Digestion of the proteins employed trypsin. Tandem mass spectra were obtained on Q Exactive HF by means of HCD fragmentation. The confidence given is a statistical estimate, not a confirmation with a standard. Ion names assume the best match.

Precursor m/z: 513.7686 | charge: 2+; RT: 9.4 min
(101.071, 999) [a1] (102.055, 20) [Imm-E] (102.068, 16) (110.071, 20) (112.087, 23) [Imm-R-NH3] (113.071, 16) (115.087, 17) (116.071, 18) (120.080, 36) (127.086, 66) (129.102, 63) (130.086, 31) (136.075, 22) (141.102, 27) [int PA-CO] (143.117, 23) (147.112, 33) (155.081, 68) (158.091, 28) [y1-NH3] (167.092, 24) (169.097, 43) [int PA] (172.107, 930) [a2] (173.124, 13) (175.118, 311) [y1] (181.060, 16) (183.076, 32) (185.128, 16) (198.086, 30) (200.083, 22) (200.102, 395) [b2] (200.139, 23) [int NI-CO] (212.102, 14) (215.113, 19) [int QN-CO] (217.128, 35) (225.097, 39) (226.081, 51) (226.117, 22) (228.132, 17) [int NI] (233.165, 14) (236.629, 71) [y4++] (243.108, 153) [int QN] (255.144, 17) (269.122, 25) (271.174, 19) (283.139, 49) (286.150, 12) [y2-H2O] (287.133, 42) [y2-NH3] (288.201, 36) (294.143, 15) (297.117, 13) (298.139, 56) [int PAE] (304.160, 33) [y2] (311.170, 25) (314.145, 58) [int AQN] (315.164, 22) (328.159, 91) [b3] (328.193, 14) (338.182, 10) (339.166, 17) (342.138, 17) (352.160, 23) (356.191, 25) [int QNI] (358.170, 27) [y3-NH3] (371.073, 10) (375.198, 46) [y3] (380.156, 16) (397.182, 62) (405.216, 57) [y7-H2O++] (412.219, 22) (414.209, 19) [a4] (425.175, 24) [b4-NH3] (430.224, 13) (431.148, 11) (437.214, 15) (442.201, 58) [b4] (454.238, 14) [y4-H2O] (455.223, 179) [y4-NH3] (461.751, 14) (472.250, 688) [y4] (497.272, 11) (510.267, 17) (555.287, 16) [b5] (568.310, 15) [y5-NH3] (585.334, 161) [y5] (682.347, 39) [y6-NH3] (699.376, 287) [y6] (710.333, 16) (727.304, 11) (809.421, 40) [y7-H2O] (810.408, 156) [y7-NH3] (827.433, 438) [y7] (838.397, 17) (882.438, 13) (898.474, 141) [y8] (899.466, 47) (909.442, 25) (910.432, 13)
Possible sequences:
1) [Carbamidomethyl]-AAQNIPAER: 0.85
Mods: carbamidomethylation on the N-terminus
Formula: C42H71N15O15
Monoisotopic mass: 1025.5254 Da
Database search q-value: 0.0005